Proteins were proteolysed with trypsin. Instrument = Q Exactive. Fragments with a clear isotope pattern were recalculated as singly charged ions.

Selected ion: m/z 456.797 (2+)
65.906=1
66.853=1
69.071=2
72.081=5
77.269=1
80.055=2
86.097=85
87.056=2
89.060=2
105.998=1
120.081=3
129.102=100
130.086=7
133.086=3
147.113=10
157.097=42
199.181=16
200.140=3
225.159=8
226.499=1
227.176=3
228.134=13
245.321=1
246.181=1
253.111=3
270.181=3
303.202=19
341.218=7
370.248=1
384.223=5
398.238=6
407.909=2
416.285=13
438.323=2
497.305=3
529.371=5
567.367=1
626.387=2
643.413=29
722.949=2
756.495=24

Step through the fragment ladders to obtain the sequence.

The precursor ion at m/z 456.797 carries charge 2+, so its neutral mass is 911.579 Da.

y ladder, read from the C-terminal end, beginning with water plus a proton (19.018):
y1 147.113: +128.095 = K
y2 246.181: +99.068 = V
y3 303.202: +57.021 = G
y4 416.285: +113.083 = L/I
y5 529.371: +113.086 = L/I
y6 643.413: +114.042 = N
y7 756.495: +113.082 = L/I
Beyond the last y ion, up to the whole peptide (MH+): 156.09 = a gap consistent with R, or G + V

b ions: N-terminus first, starting mass one proton (1.007):
b(n) 157.097: +156.090 = a gap consistent with R, or G + V
b(n) 270.181: +113.084 = L/I
b(n) 384.223: +114.042 = N
b(n) 497.305: +113.082 = L/I

These steps get as far as [156.090 Da]LNLLGVK, leaving the gaps open. Any L could be I.

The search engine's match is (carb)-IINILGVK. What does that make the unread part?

156.090: (carb)-I, 156.090 by calculation
Peptide mass: 911.580 Da (calculated).

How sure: strong
Peaks accounted for:
72.081 → imm V
86.097 → imm L/I
87.056 → imm N
129.102 → a1
130.086 → y1-NH3
147.113 → y1
157.097 → b1
199.181 → int IL-CO
200.140 → int IN-CO
227.176 → int IL
228.134 → int IN
246.181 → y2
270.181 → b2
303.202 → y3
341.218 → int INI
384.223 → b3
398.238 → int NILG
416.285 → y4
497.305 → b4
529.371 → y5
626.387 → y6-NH3
643.413 → y6
756.495 → y7